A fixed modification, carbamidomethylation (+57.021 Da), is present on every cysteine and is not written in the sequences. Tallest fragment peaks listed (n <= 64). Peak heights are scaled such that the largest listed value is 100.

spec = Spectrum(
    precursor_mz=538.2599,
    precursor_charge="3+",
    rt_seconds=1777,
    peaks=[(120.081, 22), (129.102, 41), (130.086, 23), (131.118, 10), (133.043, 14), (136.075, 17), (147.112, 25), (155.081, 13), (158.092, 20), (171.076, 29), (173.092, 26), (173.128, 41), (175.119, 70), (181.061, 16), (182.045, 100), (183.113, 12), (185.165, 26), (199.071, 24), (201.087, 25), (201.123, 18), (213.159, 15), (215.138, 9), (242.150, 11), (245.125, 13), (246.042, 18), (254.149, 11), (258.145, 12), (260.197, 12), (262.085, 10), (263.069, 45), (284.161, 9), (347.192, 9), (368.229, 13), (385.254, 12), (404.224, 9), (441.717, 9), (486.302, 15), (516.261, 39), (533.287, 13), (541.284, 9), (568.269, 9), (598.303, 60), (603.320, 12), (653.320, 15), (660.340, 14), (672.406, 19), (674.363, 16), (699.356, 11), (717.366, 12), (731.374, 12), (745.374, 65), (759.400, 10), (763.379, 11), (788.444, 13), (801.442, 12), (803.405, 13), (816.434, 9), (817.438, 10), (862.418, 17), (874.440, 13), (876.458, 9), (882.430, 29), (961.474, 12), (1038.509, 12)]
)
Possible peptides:
1. DM(ox)LQAGVHFGHQTR, 0.99
PTMs: oxidation on M2; Chemical formula: C68H105N23O21S; Theoretical neutral mass: 1611.7576 Da; Precursor error: +0.2 ppm; Share of listed intensity explained: 30%; Bonds covered: 8 of 13; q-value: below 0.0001; Source protein: Small ribosomal subunit protein uS2 (rpsB, B4F2D3); Residues: 8-21; Residues the ladder does not order: D1-M2, L3-A5, G6-V7, Q12-T13
Peak identities:
120.081  Imm-F
158.092  y1-NH3+
175.119  y1+
199.071  b2-CH4SO+
263.069  b2+
404.224  y3+
441.717  y7++
541.284  y4+
568.269  b6-CH4SO+
598.303  y5+
745.374  y6+
882.430  y7+
1038.509  y9+
Probable second peptide in the scan: LVMAGGVSANR/2 at m/z 537.79, with b2+ 213.159, y6+ 603.320, y7+ 660.340, y8+ 731.374, y9+ 862.418

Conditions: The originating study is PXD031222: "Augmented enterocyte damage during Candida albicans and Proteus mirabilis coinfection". Organisms in this study: Candida albicans and Proteus mirabilis HI4320. Conditions of this sample: strain: HI4320; medium: KBM cell culture medium; treatment: none (unconditioned medium); time: 5 h. The enzyme used for digestion was trypsin. MS used: Q Exactive HF.